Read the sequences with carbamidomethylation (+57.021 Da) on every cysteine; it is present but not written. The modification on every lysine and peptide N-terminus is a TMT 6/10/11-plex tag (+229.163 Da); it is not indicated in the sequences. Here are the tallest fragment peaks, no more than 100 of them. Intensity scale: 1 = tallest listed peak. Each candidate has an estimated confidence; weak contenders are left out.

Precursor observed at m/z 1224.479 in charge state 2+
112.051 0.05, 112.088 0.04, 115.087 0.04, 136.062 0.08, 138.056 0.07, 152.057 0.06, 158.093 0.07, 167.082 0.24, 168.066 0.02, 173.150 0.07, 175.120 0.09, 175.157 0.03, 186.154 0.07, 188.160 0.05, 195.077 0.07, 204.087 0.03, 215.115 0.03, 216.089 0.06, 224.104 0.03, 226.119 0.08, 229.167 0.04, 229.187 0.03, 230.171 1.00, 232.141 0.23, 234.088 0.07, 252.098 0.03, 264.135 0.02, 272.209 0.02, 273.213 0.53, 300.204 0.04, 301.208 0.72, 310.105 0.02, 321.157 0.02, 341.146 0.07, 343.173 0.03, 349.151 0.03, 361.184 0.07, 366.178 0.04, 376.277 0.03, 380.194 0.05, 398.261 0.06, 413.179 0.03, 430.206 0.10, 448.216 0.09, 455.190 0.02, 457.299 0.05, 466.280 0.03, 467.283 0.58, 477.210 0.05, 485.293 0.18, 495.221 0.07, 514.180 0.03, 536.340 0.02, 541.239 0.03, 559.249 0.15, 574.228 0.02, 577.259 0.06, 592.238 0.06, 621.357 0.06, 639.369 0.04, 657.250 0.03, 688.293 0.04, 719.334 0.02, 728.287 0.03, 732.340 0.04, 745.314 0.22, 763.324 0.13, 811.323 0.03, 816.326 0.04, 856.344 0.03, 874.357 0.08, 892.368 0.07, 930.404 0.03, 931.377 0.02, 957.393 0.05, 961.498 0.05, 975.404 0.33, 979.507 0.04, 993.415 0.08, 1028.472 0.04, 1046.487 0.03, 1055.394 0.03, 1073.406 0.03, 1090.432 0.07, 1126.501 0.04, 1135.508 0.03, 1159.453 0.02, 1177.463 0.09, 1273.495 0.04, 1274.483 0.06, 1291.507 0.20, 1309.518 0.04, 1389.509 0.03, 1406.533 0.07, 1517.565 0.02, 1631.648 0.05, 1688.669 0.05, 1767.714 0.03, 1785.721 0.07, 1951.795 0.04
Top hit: APS(+79.97)PGPQDNSDT(+79.97)EGEESEGR
Probability: 80%
Alternative assignments: APS(+79.97)PGPQDNS(+79.97)DTEGEESEGR (20%)
The doubt is over which residue is modified.
Organism: Mus musculus | Measured neutral mass: 2446.943 Da
Ion assignments for the first candidate: 112.088: R-NH3 immonium; 158.093: y1-NH3; 175.120: y1; 215.115: y2-NH3; 226.119: internal-PQ; 230.171: intact tag; 232.141: y2; 273.213: a1; 301.208: b1; 341.146: internal-PQD; 343.173: y3-H2O; 361.184: y3; 380.194: internal-PGPQ; 398.261: b2; 430.206: y4-H2O; 448.216: y4; 455.190: internal-PQDN; 467.283: b3-H3PO4; 495.221: internal-PGPQD; 559.249: y5-H2O; 577.259: y5; 621.357: b5-H3PO4; 657.250: internal-PQDNSD; 688.293: y6-H2O; 719.334: b5; 745.314: y7-H2O; 763.324: y7; 816.326: y15-H3PO4²⁺; 874.357: y8-H2O; 892.368: y8; 961.498: b8-H3PO4; 975.404: y9-H3PO4; 1090.432: y10-H3PO4; 1177.463: y11-H3PO4; 1291.507: y12-H3PO4; 1406.533: y13-H3PO4; 1631.648: y15-H3PO4; 1688.669: y16-H3PO4; 1785.721: y17-H3PO4

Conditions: Species sampled: Mus musculus. Conditions of this sample: strain: C57BL/6J; material: pancreatic islets.